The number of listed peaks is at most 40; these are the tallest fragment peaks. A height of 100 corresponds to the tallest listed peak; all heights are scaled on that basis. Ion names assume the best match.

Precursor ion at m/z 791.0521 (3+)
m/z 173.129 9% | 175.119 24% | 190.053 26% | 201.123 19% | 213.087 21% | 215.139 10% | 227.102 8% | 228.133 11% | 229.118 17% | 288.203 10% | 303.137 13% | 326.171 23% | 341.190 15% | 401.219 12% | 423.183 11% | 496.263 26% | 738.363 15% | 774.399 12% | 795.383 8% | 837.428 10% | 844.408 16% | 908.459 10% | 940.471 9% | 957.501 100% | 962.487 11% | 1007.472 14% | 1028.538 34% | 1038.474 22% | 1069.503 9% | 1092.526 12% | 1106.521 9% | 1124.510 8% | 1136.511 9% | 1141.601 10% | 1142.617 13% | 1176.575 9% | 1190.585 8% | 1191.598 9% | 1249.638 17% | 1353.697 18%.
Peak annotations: 175.119 y1; 496.263 y4; 837.428 y7; 190.053 b1; 303.137 b2
First choice: (ac)-M(ox)LATM(ox)DEANKELINNIPHSR
Est. probability: 0.90
Modifications: acetylation on the N-terminus, oxidation on M1 and oxidation on M5 | Precursor error: +1.6 ppm | Share of listed intensity explained: 15% | Bond coverage: 5 of 19 | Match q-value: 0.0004 | From protein: Voltage-gated hydrogen channel 1 (G4LWE5) | Precursor neutral mass: 2370.134 Da | Order not fixed by the main ion series: A3-I13, N14-I16, P17-S19

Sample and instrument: Species: Schistosoma mansoni. Experimental condition: material: male posterior third (back end); time: adult, 45 days after mouse infection; sex: male. Digestion was done with trypsin.